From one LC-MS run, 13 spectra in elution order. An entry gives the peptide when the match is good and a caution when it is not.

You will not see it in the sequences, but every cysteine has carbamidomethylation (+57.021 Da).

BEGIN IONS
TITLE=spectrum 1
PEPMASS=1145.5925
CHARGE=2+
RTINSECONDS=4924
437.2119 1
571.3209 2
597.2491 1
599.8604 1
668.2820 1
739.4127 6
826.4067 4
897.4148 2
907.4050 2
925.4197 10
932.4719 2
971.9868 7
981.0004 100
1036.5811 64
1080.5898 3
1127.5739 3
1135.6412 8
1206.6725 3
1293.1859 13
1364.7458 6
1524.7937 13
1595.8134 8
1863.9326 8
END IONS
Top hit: VTGAPPGNACASAVPLSPAPEVAR as its M+1 isotope
How sure: strong, 90%
Formula: C98H161N29O32S
Ion assignments: 437.21 [PPGNA internal], 571.32 [y5], 597.25 [PPGNAC internal], 739.41 [y7], 907.41 [b10-H2O], 925.42 [b10], 932.47 [y19++], 971.99 [y20-H2O++], 981.00 [y20++], 1036.58 [y10], 1135.64 [y11], 1206.67 [y12], 1364.75 [y14], 1524.79 [y15], 1595.81 [y16], 1863.93 [y19]

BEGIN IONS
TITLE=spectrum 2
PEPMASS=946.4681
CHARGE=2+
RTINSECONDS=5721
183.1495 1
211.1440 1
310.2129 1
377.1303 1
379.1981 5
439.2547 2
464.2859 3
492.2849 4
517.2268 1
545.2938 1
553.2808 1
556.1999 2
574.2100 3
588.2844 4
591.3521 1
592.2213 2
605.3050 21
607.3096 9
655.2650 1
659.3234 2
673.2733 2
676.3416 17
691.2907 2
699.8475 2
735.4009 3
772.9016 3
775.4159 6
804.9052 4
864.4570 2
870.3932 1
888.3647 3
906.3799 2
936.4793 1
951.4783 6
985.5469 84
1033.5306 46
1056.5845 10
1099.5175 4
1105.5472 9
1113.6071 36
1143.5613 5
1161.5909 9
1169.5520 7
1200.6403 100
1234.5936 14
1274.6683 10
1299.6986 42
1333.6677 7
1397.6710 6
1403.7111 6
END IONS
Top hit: SSSDSQVSGAPLVAPGFER as its M+1 isotope
How sure: very strong, 99%
Formula: C80H127N23O30
Ion assignments: 183.15 [PL-CO internal], 211.14 [PL internal], 310.21 [PLV internal], 377.13 [b4], 574.21 [b6-H2O], 592.22 [b6], 605.31 [y5], 673.27 [b7-H2O], 676.34 [y6], 691.29 [b7], 775.42 [y7], 888.36 [b10-H2O], 906.38 [b10], 985.55 [y9], 1056.58 [y10], 1113.61 [y11], 1200.64 [y12], 1299.70 [y13]

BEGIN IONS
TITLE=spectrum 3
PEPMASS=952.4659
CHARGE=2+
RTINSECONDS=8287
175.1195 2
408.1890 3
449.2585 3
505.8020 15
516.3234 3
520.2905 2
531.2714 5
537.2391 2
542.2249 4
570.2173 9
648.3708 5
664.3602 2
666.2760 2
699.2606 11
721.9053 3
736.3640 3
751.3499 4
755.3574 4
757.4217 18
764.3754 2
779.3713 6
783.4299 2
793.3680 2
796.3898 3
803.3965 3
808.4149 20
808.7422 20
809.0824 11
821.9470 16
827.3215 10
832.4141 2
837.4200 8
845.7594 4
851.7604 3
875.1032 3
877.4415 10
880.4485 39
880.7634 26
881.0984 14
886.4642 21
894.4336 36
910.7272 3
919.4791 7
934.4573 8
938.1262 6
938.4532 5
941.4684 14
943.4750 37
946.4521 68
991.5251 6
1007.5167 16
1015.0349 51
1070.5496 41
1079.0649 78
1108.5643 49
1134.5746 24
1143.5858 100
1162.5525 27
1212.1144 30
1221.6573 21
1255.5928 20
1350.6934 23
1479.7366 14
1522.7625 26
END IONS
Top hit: QAGPAEEITLGTSETPFR
How sure: strong, 90%
Formula: C82H130N22O30
Ion assignments: 175.12 [y1], 408.19 [b5-NH3], 520.29 [y4], 666.28 [b7-NH3], 736.36 [y6], 796.39 [b8], 837.42 [y7], 894.43 [y8], 943.48 [parent-H2O++], 1007.52 [y9], 1108.56 [y10], 1221.66 [y11], 1350.69 [y12], 1479.74 [y13]

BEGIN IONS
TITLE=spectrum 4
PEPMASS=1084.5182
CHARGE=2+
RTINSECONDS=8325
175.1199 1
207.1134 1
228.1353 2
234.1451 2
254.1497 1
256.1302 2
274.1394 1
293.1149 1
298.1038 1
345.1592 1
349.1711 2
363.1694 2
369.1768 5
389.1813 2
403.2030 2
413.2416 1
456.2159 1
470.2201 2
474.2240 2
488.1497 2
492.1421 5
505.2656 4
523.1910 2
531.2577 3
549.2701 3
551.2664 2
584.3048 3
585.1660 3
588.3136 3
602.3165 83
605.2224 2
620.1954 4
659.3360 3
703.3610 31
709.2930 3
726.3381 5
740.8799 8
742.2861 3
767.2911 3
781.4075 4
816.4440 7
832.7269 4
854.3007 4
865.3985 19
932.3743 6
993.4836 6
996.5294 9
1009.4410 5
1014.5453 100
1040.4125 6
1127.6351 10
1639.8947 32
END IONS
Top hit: SVSFQCDTDIPTLTPGVDSK as its M+1 isotope
How sure: very strong, 99%
Formula: C92H147N23O35S
Ion assignments: 234.15 [y2], 254.15 [PGV internal], 256.13 [b3-H2O], 274.14 [b3], 349.17 [y3], 363.17 [SFQ internal], 369.18 [PGVD internal], 403.20 [b4-H2O], 413.24 [PTLT internal], 492.14 [CDTD internal], 505.27 [y5], 531.26 [b5-H2O], 549.27 [b5], 584.30 [y6-H2O], 602.32 [y6], 703.36 [y7], 709.29 [b6], 816.44 [y8], 865.40 [y16-NH3++], 996.53 [y10-H2O], 1014.55 [y10], 1040.41 [b9], 1127.64 [y11]

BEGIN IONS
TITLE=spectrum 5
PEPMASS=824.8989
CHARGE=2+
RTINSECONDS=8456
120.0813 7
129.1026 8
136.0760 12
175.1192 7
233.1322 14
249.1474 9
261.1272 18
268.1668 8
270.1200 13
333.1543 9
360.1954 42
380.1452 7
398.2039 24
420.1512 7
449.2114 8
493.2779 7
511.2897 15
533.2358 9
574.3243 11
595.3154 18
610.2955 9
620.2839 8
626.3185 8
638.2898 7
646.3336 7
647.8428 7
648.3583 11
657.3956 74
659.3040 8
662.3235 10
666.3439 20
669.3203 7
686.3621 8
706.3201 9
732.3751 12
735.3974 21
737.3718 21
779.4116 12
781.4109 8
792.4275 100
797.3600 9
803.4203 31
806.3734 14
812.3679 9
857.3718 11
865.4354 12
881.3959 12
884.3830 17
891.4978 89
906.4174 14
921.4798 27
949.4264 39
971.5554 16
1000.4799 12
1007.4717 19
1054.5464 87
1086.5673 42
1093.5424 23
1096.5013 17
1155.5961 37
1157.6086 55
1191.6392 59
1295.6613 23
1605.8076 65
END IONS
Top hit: GGTYDTYVGSGW(diox)LIK
How sure: very weak, 35%
Alternative assignments: something else (moderate, 65%)
Ion assignments: 129.10 [y1-H2O], 136.08 [imm Y], 380.15 [TYD internal], 420.15 [GSGW(diox) internal], 574.32 [y4-NH3], 735.40 [y6], 792.43 [y7], 857.37 [b8], 891.50 [y8], 1054.55 [y9], 1155.60 [y10]

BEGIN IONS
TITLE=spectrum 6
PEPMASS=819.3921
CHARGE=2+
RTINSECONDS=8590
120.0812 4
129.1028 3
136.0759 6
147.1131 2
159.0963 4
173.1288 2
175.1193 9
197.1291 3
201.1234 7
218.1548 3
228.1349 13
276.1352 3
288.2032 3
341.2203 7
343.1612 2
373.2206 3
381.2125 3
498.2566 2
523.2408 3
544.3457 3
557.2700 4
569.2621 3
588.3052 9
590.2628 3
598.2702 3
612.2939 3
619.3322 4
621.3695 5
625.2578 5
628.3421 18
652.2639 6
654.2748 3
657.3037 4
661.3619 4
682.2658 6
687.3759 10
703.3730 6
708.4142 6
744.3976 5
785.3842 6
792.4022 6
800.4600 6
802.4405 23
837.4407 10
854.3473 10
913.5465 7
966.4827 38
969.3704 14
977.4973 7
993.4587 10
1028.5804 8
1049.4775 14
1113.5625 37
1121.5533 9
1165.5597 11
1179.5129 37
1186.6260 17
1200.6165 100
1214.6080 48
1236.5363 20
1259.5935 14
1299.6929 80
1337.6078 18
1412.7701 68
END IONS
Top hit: FAGM(ox)TFEESGYLLR as its M+1 isotope
How sure: very strong, 99%
Formula: C74H109N17O23S
Ion assignments: 120.08 [imm F], 136.08 [imm Y], 175.12 [y1], 276.14 [b3], 288.20 [y2], 621.37 [y5], 708.41 [y6], 837.44 [y7], 966.48 [y8], 1113.56 [y9], 1214.61 [y10]

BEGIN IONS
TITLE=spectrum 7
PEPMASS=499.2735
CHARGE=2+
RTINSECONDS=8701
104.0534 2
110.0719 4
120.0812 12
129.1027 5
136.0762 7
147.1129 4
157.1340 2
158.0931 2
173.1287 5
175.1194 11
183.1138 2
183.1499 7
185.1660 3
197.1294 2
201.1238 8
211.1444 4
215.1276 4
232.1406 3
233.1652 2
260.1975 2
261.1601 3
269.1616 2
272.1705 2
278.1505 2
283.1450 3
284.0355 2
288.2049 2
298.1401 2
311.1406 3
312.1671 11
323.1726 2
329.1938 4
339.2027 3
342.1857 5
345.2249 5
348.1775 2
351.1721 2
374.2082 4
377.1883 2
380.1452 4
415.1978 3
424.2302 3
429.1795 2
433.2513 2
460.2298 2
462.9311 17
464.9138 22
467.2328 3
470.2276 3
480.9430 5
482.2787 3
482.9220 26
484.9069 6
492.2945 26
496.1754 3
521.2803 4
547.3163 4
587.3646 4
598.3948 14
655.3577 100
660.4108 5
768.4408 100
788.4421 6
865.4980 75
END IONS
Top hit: MPLYFIGR as its M+1 isotope
How sure: very strong, 99%
Formula: C48H73N11O10S
Ion assignments: 104.05 [imm M], 120.08 [imm F], 136.08 [imm Y], 158.09 [y1-NH3], 175.12 [y1], 183.15 [PL-CO internal], 211.14 [PL internal], 232.14 [y2], 233.17 [FI-CO internal], 261.16 [FI internal], 283.15 [YF-CO internal], 311.14 [YF internal], 342.19 [b3], 345.22 [y3], 374.21 [PLY internal], 433.25 [y7++], 492.29 [y4], 521.28 [PLYF internal], 655.36 [y5], 768.44 [y6], 865.50 [y7]

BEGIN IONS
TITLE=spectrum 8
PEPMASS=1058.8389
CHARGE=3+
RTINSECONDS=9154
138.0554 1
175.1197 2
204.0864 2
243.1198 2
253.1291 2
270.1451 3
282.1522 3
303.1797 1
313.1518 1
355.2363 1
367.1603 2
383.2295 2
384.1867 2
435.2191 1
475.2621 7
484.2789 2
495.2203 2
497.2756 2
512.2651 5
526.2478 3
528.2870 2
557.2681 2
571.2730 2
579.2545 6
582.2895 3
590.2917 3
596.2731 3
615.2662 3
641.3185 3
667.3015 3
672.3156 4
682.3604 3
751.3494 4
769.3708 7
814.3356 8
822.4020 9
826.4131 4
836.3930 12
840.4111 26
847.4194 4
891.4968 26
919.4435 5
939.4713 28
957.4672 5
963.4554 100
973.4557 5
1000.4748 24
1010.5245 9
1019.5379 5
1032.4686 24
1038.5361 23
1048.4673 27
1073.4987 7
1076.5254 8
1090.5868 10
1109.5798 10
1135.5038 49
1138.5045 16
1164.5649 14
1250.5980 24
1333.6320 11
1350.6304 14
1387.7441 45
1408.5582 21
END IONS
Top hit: PATLEEQAVVAPPGDQTAM(ox)SSLPFEDTAAGR as its M+2 isotope
How sure: moderate, 75%
Alternative assignments: PATLEEQAVVAPP(ox)GDQTAMSSLPFEDTAAGR as its M+2 isotope (very weak, 5%); something else (very weak, 20%)
Ion assignments (first sequence): 175.12 [y1], 270.15 [b3], 303.18 [y3], 355.24 [a4], 367.16 [PPGD internal], 383.23 [b4], 475.26 [y5], 484.28 [a5], 495.22 [PPGDQ internal], 512.27 [b5], 582.29 [y11++], 590.29 [y6], 641.32 [b6], 751.35 [b7-H2O], 769.37 [b7], 822.40 [b8-H2O], 840.41 [b8], 939.47 [b9], 963.46 [y9], 1000.47 [y20-CH4SO++], 1032.47 [y20++], 1038.54 [b10], 1076.53 [y10], 1109.58 [b11], 1250.60 [y12], 1333.63 [y13-CH4SO]

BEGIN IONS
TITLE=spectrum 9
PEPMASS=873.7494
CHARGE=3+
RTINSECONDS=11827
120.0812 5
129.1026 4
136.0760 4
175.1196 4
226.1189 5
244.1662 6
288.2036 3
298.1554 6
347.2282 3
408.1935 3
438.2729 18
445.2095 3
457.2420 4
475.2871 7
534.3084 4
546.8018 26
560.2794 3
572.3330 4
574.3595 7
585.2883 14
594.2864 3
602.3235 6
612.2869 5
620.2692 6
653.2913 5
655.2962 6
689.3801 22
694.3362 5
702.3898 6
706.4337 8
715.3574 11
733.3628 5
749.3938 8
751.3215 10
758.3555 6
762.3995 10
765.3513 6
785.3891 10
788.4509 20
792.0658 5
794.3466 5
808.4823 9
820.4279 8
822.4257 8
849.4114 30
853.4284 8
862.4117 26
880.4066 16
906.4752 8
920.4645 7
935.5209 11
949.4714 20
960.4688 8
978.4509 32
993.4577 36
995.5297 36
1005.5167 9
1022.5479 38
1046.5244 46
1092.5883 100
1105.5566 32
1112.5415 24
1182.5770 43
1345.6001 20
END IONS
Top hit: NKPDPYFMVTNECSFVDVQSLK as its M+1 isotope
How sure: strong, 85%
Alternative assignments: something else (very weak, 15%)
Formula: C116H176N28O37S2
Ion assignments: 120.08 [imm F], 129.10 [y1-H2O], 136.08 [imm Y], 226.12 [b2-NH3], 347.23 [y3], 408.19 [PYF internal], 475.29 [y4], 574.36 [y5], 620.27 [PDPYF internal], 689.38 [y6], 788.45 [y7], 862.41 [b7], 935.52 [y8], 993.46 [b8], 1005.52 [y9-NH3], 1022.55 [y9], 1182.58 [y10]

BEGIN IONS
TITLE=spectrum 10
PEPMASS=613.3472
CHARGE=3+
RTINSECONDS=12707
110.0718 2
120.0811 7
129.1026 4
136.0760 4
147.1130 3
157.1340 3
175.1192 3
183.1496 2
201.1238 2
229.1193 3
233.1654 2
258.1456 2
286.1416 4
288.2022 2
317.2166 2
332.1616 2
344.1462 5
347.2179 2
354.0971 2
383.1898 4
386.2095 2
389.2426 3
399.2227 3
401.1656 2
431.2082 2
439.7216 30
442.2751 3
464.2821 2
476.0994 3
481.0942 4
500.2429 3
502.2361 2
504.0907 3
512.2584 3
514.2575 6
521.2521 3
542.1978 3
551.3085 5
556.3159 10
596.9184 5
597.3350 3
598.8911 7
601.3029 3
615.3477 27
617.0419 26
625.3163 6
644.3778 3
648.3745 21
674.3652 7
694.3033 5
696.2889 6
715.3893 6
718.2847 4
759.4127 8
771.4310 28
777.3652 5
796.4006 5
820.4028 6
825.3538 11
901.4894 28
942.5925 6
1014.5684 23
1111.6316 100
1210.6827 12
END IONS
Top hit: LDDVAIVPLSVWRPEK as its M+1 isotope
How sure: very strong, 99%
Formula: C85H137N21O24
Ion assignments: 129.10 [y1-H2O], 147.11 [y1], 201.12 [a2], 229.12 [b2], 258.15 [y2-H2O], 286.14 [DVA internal], 344.15 [b3], 399.22 [y6-NH3++], 401.17 [DDVA internal], 514.26 [b5], 556.32 [y9++], 597.34 [y10-NH3++], 715.39 [y5], 901.49 [y7], 1014.57 [y8], 1111.63 [y9], 1210.68 [y10]

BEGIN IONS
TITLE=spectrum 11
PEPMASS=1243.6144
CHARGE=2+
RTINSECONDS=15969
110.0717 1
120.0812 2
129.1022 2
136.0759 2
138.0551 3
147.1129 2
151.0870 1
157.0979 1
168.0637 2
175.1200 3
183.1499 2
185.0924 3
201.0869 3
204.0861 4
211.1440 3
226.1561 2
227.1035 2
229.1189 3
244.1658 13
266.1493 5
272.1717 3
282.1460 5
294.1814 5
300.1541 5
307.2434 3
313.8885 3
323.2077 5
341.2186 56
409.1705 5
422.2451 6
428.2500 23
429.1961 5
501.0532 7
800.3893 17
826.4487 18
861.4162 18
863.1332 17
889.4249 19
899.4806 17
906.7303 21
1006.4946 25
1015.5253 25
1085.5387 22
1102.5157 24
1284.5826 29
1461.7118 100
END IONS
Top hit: EAVEFPLTHPEFFDDIGISPPK as its M+1 isotope
How sure: strong, 90%
Formula: C117H169N25O35
Ion assignments: 110.07 [imm H], 120.08 [imm F], 129.10 [y1-H2O], 147.11 [y1], 157.10 [SP-CO internal], 183.15 [PL-CO internal], 185.09 [SP internal], 201.09 [b2], 211.14 [PL internal], 226.16 [y2-H2O], 227.10 [PE internal], 229.12 [VE internal], 244.17 [y2], 282.15 [b3-H2O], 300.15 [b3], 323.21 [y3-H2O], 341.22 [y3], 428.25 [y4], 429.20 [b4], 1006.49 [b9-H2O], 1461.71 [y13]

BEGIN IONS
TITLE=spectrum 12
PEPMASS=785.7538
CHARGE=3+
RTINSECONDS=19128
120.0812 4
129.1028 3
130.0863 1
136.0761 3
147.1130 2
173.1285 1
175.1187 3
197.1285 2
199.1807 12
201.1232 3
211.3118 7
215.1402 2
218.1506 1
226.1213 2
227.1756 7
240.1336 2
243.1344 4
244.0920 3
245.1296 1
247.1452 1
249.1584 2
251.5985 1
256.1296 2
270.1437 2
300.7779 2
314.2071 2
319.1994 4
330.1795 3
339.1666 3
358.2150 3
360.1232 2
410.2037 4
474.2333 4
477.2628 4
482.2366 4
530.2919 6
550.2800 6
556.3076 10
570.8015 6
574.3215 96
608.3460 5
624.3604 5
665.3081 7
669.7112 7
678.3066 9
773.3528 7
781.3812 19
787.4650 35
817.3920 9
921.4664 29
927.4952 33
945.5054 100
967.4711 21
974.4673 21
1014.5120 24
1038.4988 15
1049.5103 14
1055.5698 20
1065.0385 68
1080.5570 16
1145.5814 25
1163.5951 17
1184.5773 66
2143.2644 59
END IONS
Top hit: ILTSVDQYLELIGNSLPGTTAK with a sodium ion in place of a proton (+21.982 Da); the site is not settled
How sure: weak, 40%
Alternative assignments: something else (weak, 60%)
Ion assignments: 129.10 [y1-H2O], 130.09 [y1-NH3], 136.08 [imm Y], 147.11 [y1], 197.13 [LT-H2O internal], 199.18 [a2], 201.12 [y2-NH3], 215.14 [LT internal], 218.15 [y2], 227.18 [b2], 243.13 [LE internal], 256.13 [PGT internal], 319.20 [y3], 477.26 [y5], 556.31 [y6-H2O], 574.32 [y6], 921.47 [y17++], 927.50 [y10-H2O], 945.51 [y10], 1014.51 [y19++], 1038.50 [b9-NH3], 1065.04 [y20++], 1184.58 [b10]

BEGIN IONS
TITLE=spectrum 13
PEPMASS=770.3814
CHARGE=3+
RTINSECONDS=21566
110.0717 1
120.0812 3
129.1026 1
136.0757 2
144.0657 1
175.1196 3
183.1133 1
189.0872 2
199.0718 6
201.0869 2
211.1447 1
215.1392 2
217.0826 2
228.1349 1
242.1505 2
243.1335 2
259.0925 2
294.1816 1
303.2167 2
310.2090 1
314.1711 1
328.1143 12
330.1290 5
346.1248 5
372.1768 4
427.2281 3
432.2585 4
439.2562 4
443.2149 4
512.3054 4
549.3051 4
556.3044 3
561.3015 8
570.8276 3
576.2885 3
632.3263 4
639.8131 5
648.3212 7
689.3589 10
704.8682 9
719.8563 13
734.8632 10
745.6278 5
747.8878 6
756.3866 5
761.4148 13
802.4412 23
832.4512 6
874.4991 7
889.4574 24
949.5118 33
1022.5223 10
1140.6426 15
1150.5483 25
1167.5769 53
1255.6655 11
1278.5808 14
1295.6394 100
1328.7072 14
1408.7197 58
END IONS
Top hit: DTELAEELLQW(diox)FLQEEKR
How sure: strong, 90%
Formula: C102H157N25O36
Ion assignments: 120.08 [imm F], 175.12 [y1], 189.09 [a2], 199.07 [b2-H2O], 201.09 [AE internal], 215.14 [EL-CO internal], 217.08 [b2], 242.15 [LQ internal], 243.13 [EL internal], 259.09 [EE internal], 303.22 [y2], 314.17 [ELA internal], 328.11 [b3-H2O], 330.13 [AEE internal], 346.12 [b3], 372.18 [EEL internal], 432.26 [y3], 443.21 [ELAE internal], 561.30 [y4], 639.81 [y9-NH3++], 648.32 [y9++], 689.36 [y5], 704.87 [y10++], 761.41 [y11++], 802.44 [y6], 949.51 [y7], 1150.55 [y8-NH3], 1167.58 [y8], 1295.64 [y9], 1408.72 [y10]

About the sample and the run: The study covers Homo sapiens and Toxoplasma gondii RH. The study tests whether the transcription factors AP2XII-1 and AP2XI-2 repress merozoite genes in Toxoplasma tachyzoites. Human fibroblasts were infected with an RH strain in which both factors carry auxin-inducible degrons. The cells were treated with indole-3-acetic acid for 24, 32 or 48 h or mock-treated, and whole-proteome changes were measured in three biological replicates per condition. Digestion enzyme: trypsin. Source instrument: Q Exactive HF.